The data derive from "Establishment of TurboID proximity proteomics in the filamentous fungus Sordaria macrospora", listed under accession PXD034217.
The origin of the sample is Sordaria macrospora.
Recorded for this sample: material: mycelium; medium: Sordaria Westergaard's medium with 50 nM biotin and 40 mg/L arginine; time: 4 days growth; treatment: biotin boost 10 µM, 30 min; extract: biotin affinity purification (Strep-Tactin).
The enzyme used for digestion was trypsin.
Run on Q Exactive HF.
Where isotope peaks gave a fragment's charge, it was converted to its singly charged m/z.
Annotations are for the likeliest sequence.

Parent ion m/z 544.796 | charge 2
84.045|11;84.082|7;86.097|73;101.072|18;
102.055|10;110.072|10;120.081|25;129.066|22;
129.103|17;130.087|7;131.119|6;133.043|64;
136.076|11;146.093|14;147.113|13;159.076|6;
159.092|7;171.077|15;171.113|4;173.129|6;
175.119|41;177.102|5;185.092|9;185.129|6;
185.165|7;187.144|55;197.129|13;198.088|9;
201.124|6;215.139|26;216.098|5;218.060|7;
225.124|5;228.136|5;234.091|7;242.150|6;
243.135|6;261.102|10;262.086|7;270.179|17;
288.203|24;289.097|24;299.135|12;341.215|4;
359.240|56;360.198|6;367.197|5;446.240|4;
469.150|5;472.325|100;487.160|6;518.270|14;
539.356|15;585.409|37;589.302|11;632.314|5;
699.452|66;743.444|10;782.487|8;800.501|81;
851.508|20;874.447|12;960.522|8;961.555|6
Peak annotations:
* 175.12 = y1 +R
* 288.20 = y2 +L
* 359.24 = y3 +A
* 472.33 = y4 +L
* 585.41 = y5 +I
* 699.45 = y6 +N
* 800.50 = y7 +T
* 960.52 = y8 +C(+57.02)
* 129.07 = b2 +AG
* 289.10 = b3 +C(+57.02)
* 782.49 = y7-H2O
* 487.16 = b5-NH3
* 101.07 = a2
* 261.10 = a3
* 185.13 = LA internal
* 198.09 = TN-H2O internal
* 216.10 = TN internal
* 218.06 = GC(+57.02) internal
* 228.14 = NI internal
* 234.09 = C(+57.02)T-CO internal
* 262.09 = C(+57.02)T internal
* 86.10 = L/I immonium
* 133.04 = C(cam) immonium
Leading candidate: AGC(+57.02)TNILALR
Probability correct: 99%
Modifications: carbamidomethylation on C3
Chemical formula: C45H81N15O14S
Monoisotopic mass: 1087.5808 Da
Explained intensity: 60%
Source protein: MTHFR SAM-binding regulatory domain-containing protein (SMACR_00862, A0A8S9A7I5)
Observed mass: 1087.577 Da